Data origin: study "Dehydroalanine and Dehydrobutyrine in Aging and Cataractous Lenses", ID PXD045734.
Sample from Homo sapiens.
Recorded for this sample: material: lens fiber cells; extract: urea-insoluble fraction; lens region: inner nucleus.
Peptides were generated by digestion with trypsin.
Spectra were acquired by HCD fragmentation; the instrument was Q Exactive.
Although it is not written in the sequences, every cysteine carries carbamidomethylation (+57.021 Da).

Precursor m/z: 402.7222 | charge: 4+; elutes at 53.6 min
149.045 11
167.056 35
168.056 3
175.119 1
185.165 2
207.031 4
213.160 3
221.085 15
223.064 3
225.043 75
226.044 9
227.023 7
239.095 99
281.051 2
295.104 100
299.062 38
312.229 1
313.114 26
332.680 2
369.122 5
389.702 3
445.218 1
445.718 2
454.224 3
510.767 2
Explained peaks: 175.119 y1 +R; 332.680 y5++; 389.702 y6++ +N; 454.224 y7++ +E; 510.767 y8++ +L; 213.160 b2 +LV; 312.229 b3 +V; 445.218 y7-H2O++; 185.165 a2
Call: LVVFELENFQ(deam)GRR
Estimated confidence: 75%
Could also be: LVVFELEN(deam)FQGRR (10%)
Protein: Beta-crystallin B1 (CRYBB1, P53674)